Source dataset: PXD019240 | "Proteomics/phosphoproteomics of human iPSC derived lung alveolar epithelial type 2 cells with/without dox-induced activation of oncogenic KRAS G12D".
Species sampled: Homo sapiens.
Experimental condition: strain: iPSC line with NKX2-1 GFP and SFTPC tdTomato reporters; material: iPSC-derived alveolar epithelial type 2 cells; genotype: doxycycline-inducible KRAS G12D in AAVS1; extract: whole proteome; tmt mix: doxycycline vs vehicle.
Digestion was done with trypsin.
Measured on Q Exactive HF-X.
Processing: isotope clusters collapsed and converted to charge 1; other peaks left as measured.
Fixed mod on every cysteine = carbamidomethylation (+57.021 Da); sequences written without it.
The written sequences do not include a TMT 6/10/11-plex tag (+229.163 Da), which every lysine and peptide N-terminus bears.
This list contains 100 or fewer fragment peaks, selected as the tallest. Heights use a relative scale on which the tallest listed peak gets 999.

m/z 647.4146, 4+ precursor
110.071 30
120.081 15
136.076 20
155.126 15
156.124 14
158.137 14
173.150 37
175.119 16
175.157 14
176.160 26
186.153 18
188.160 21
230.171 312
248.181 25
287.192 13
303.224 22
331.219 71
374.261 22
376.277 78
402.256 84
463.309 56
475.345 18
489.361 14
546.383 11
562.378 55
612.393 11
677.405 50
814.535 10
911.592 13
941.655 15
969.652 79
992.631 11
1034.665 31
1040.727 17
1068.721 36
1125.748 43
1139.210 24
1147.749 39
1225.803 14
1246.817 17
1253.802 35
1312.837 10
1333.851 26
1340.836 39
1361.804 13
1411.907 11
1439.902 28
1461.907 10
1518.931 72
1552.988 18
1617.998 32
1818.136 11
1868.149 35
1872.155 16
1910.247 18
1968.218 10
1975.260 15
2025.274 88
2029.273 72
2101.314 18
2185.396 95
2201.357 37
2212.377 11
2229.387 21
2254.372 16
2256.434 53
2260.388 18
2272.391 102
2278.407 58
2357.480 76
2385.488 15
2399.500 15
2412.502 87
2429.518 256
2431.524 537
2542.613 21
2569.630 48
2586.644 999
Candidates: {"TAPLKVGQSVLKDVSK": "almost certain, 99%"}
PTMs: only the fixed ones
Formula: C106[13C]16H212N24[15N]4O31
Calculated mass: 2585.6291 Da
Precursor mass error: +0.1 ppm
Backbone bonds with an ion: 14 of 15
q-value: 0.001
Source protein: Lysine-specific demethylase 3B (KDM3B, Q7LBC6)
Position in protein: 872-887
Observed mass: 2585.629 Da
Assigned peaks:
230.171 intact tag
303.224 a1
331.219 b1
374.261 a2
376.277 y1
402.256 b2
463.309 y2
562.378 y3
612.393 b4
677.405 y4
941.655 a5
969.652 b5
1034.665 y5
1040.727 a6
1068.721 b6
1125.748 b7
1147.749 y6
1225.803 a8
1246.817 y7
1253.802 b8
1312.837 a9
1333.851 y8
1340.836 b9
1411.907 a10
1439.902 b10
1461.907 y9
1518.931 y10
1552.988 b11
1617.998 y11
1910.247 b12
1975.260 y12
2025.274 b13
2185.396 y14
2256.434 y15
2586.644 p